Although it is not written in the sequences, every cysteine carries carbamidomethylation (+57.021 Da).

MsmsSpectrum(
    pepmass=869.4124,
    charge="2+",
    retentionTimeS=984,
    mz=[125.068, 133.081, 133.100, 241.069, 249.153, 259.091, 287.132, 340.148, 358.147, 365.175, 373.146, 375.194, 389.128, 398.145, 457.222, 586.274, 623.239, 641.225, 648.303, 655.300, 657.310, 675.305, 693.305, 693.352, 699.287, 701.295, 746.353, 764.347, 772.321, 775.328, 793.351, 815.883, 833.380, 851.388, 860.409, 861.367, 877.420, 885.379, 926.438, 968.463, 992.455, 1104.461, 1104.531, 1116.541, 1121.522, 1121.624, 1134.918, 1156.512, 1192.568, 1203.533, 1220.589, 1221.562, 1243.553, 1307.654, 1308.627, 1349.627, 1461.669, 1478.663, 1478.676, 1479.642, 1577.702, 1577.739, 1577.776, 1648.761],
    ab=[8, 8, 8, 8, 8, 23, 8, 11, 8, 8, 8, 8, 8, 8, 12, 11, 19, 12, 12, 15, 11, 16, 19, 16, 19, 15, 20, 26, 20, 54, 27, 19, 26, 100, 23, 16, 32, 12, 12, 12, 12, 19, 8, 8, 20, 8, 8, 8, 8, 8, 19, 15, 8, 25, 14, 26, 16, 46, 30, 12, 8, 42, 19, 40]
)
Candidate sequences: {"ISTNNYALDEVEEVAA": 0.99}
Mass error: -0.1 ppm
Fragment ions:
  1478.663 b13
  1577.739 b14
  1648.761 b15
  764.347 b7
  1349.627 b12
  860.409 p-H2O++
  746.353 y7
  1121.522 b10
  1220.589 b11
  675.305 b6-H2O
  861.367 y8
  992.455 b9
  1203.533 b11-NH3

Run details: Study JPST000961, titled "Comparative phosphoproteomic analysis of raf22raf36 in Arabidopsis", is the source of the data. Taxonomy: Arabidopsis thaliana. Protein cleavage by trypsin. Run on TripleTOF 5600.